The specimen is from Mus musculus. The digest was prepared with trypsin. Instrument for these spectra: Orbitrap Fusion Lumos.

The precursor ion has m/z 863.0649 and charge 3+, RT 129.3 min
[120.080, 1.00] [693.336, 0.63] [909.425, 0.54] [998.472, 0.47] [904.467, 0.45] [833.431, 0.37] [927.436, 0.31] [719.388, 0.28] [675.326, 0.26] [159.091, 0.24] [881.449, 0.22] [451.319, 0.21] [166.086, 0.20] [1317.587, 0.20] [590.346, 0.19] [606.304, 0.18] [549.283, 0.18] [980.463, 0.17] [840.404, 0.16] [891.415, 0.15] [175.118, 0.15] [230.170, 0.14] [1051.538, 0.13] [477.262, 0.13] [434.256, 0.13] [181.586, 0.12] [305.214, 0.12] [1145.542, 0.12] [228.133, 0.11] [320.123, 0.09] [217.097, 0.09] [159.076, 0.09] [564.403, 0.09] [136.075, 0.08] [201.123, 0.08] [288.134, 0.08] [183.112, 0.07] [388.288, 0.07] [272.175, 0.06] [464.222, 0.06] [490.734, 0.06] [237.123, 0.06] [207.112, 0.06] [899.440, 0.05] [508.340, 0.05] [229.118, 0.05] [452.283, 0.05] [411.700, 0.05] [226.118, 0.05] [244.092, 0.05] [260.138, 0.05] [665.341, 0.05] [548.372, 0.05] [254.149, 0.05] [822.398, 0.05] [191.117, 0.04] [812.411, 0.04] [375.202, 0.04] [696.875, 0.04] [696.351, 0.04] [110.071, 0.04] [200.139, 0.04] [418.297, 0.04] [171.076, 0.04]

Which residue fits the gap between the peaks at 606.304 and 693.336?
It works out to 87.032, which fits serine (S) (residue mass 87.032).

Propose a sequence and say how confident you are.
(tmtpro)-EDGSFSAFGDIDSSGSTWLSAF
Confidence: 0.99

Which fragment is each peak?
120.080 imm F | 693.336 b(4) | 909.425 b(6)-H2O | 998.472 b(7) | 927.436 b(6) | 675.326 b(4)-H2O | 159.091 imm W | 166.086 y(1) | 1317.587 b(10) | 606.304 b(3) | 549.283 b(2) | 980.463 b(7)-H2O | 840.404 b(5) | 434.256 b(1) | 305.214 intact tag | 1145.542 b(8) | 320.123 internal FGD | 159.076 internal SA | 201.123 internal LS | 288.134 internal TW | 183.112 internal LS-H2O | 237.123 y(2) | 899.440 a(6) | 229.118 internal DI | 260.138 internal TW-CO | 665.341 a(4) | 822.398 b(5)-H2O | 812.411 a(5)

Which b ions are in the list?
b1, b2, b3, b4, b5, b6, b7, b8 and b10.